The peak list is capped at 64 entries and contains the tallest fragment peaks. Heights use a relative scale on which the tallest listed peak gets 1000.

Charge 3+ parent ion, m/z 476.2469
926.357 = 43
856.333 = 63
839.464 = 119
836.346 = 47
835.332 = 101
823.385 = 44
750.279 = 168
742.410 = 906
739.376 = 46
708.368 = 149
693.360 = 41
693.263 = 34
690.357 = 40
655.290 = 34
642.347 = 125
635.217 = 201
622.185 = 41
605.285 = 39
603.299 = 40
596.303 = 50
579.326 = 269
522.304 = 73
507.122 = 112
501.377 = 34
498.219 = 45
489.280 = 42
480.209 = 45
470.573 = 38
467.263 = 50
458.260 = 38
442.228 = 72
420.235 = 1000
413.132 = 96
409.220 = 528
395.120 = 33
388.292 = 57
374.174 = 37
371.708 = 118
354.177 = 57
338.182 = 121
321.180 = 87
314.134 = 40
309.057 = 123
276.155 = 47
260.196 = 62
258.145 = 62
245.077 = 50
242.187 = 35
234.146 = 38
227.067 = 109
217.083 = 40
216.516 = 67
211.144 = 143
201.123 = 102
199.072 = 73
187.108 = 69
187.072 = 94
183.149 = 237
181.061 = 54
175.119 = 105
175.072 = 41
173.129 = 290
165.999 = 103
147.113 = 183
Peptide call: KYM(ox)EENDLLKK, low
Peak identities: [(147.113, "y1"), (388.292, "y3"), (501.377, "y4"), (926.357, "b7"), (470.573, "precursor-NH3^3+")]
Apparently also in the isolation window: EDEGIAYR/2 at m/z 476.72, with y1 175.119, b2 245.077, y2 338.182, y3 409.220, y4 522.304, y5 579.326, y6 708.368

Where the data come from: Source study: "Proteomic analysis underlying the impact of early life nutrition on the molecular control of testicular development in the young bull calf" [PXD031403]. Sample from Bos taurus. Experimental condition: material: testes parenchyma. Proteins were subjected to digestion with trypsin. Precursors were fragmented using HCD; instrument: Q Exactive.